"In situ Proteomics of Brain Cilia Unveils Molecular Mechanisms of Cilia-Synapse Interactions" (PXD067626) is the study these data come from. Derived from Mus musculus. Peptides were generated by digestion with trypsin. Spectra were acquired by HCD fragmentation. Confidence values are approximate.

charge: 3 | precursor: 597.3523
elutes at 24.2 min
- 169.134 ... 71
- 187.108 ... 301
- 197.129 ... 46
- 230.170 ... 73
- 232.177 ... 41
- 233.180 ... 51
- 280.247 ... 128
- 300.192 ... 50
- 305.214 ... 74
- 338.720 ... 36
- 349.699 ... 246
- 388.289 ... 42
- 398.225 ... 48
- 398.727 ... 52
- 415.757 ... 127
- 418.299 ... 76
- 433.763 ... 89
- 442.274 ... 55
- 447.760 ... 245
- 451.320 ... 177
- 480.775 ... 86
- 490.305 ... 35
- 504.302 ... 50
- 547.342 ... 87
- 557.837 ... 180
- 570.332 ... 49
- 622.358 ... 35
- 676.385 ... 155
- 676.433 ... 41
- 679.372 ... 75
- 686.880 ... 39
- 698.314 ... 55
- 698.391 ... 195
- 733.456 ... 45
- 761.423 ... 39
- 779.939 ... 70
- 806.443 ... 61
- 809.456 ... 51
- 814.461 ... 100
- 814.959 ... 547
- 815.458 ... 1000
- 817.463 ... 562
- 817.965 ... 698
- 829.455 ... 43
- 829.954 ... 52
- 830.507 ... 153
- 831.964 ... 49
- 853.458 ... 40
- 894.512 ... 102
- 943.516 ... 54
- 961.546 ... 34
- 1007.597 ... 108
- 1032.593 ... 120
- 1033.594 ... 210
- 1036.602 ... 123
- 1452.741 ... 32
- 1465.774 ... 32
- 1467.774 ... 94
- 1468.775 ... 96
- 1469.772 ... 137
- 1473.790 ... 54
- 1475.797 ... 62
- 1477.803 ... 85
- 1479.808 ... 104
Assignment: [TMTpro]-LEEQRPGPQK[TMTpro] - 99%
Monoisotopic mass: 1789.0343 Da; Bond coverage: 7 of 9; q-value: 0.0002; Source protein: Rap1 GTPase-activating protein 2 (Rap1gap2, Q5SVL6); Taxon: Mus musculus; Precursor neutral mass: 1789.035 Da
Assignments: {"557.837": "y7^2", "451.320": "y1", "676.385": "b3", "830.507": "y5", "415.757": "y5^2", "547.342": "b2", "480.775": "b5^2", "418.299": "b1", "305.214": "whole tag", "943.516": "b5-17", "733.456": "y4", "676.433": "y3", "686.880": "y9^2", "338.720": "y3^2", "622.358": "y8^2"}